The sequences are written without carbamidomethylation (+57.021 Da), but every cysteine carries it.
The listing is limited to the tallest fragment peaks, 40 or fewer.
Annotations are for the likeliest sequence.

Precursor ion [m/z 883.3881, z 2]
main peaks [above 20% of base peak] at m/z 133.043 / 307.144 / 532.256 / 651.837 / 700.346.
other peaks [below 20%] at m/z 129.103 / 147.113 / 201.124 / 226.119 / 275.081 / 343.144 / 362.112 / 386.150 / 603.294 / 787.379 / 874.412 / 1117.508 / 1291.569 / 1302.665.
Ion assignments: y4 = 532.256, y6 = 700.346, y2 = 307.144, immonium C(cam) = 133.043, y8 = 874.412, y1-H2O = 129.103, y7 = 787.379, internal PQ = 226.119, internal CN = 275.081, y12 = 1291.569, y10 = 1117.508, b3-H2O = 343.144, y1 = 147.113, internal PQC = 386.150, internal SCN = 362.112, b2 = 201.124, y5 = 603.294
Candidate sequences:
1. LSCNSSGWSSPAPQCK - near certain
Molecular formula: C72H112N22O26S2
Theoretical neutral mass: 1764.7560 Da
Mass error: +3.2 ppm
Backbone bonds with an ion: 10 of 15
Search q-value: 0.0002
Taxon: Equus caballus

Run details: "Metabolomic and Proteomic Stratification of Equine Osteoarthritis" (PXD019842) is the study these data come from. The biological material was derived from Equus caballus. The sample: material: synovial fluid; extract: ProteoMiner depleted. The protein sample was treated with trypsin for digestion. The peptides were measured on Q Exactive.